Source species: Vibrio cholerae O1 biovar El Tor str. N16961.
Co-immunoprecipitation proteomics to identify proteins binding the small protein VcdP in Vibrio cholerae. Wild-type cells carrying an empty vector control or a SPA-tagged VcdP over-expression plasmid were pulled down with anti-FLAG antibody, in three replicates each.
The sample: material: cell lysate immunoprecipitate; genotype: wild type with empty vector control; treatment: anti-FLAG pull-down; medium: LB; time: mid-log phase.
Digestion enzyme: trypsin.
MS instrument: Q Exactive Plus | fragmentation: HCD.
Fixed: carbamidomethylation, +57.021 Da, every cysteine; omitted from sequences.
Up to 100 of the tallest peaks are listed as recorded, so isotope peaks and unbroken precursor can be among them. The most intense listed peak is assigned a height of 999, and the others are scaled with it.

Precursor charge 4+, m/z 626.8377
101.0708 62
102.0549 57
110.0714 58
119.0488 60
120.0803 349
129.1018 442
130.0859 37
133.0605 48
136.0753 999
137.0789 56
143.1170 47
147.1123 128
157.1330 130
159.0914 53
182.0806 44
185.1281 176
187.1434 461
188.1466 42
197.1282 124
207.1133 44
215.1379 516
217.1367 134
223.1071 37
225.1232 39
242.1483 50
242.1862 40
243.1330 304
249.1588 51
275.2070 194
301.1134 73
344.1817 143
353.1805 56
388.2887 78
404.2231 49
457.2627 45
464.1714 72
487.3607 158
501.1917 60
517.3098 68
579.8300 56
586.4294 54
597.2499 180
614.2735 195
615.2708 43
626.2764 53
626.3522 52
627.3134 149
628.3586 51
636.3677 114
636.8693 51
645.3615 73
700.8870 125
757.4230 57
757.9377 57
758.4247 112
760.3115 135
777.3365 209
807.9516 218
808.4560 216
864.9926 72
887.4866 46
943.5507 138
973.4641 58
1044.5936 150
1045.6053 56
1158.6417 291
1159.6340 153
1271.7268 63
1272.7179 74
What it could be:
* IAEDNAYITIELNTNNEVVIKK, 99%
Modified residues: none
Calculated monoisotopic mass: 2503.3170 Da
Intensity explained: 74%
Cleavages seen: 15 of 21
Protein's organism: Vibrio cholerae
Marked peaks:
m/z 147.1123: y1+
m/z 275.2070: y2+
m/z 388.2887: y3+
m/z 487.3607: y4+
m/z 586.4294: y5+
m/z 943.5507: y8+
m/z 1044.5936: y9+
m/z 1158.6417: y10+
m/z 579.8300: y10++
m/z 1271.7268: y11+
m/z 636.3677: y11++
m/z 700.8870: y12++
m/z 757.4230: y13++
m/z 807.9516: y14++
m/z 185.1281: b2+
m/z 614.2735: b6+
m/z 777.3365: b7+
m/z 129.1018: y1-H2O+
m/z 130.0859: y1-NH3+
m/z 597.2499: b6-NH3+
m/z 760.3115: b7-NH3+
m/z 973.4641: b9-H2O+
m/z 157.1330: a2+
m/z 187.1434: internal IT-CO
m/z 197.1282: internal IT-H2O
m/z 215.1379: internal IT
m/z 225.1232: internal IE-H2O
m/z 242.1862: internal IK
m/z 243.1330: internal IE
m/z 301.1134: internal DNA
m/z 344.1817: internal TIE
m/z 457.2627: internal ITIE
m/z 102.0549: immonium E
m/z 136.0753: immonium Y
m/z 137.0789: immonium Y iso1
m/z 188.1466: internal IT-CO iso1
m/z 636.8693: y11++ iso1
m/z 808.4560: y14++ iso1
m/z 1045.6053: y9+ iso1